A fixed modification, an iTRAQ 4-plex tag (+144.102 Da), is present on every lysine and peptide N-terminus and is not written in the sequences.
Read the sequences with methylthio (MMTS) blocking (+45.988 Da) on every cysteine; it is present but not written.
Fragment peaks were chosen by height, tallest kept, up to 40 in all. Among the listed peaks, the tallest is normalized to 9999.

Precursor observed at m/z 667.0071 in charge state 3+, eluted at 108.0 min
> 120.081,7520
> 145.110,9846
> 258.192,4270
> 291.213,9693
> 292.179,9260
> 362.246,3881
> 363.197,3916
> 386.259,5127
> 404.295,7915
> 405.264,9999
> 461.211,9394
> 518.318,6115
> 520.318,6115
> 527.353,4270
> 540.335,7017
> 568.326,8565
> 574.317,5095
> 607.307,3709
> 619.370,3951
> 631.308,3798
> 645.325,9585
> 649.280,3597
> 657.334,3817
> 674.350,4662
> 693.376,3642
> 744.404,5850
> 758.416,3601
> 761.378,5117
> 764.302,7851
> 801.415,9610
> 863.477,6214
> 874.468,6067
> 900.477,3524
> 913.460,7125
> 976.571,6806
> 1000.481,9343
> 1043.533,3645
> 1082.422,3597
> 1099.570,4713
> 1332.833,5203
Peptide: SQGVEVGVVSGGFTQFTR
Match confidence: 90%
Theoretical neutral mass: 1998.0292 Da | Bonds covered: 6 of 17 | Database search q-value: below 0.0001 | From protein: Phosphoserine phosphatase (serB, A0A2W1KL98) | Residues: 247-264
Assignments:
> 120.081,7520 (imm. F)
> 145.110,9846 (tag ion)
> 258.192,4270 (none)
> 291.213,9693 (none)
> 292.179,9260 (none)
> 362.246,3881 (none)
> 363.197,3916 (none)
> 386.259,5127 (none)
> 404.295,7915 (none)
> 405.264,9999 (none)
> 461.211,9394 (none)
> 518.318,6115 (none)
> 520.318,6115 (none)
> 527.353,4270 (none)
> 540.335,7017 (none)
> 568.326,8565 (none)
> 574.317,5095 (none)
> 607.307,3709 (none)
> 619.370,3951 (none)
> 631.308,3798 (none)
> 645.325,9585 (b5)
> 649.280,3597 (none)
> 657.334,3817 (none)
> 674.350,4662 (none)
> 693.376,3642 (none)
> 744.404,5850 (b6)
> 758.416,3601 (none)
> 761.378,5117 (none)
> 764.302,7851 (none)
> 801.415,9610 (b7)
> 863.477,6214 (none)
> 874.468,6067 (none)
> 900.477,3524 (b8)
> 913.460,7125 (y8)
> 976.571,6806 (none)
> 1000.481,9343 (y9)
> 1043.533,3645 (none)
> 1082.422,3597 (none)
> 1099.570,4713 (y10)
> 1332.833,5203 (none)

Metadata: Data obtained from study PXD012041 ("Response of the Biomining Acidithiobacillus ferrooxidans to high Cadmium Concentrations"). Sample origin: Acidithiobacillus ferrooxidans ATCC 53993. Sample details: strain: ATCC 53993; material: cells; itraq mix: control (114), adapted to 100 mM CdSO4 (115), 60 min shock in 75 mM CdSO4 (116). Proteolytic enzyme: trypsin. MS used: TripleTOF 5600.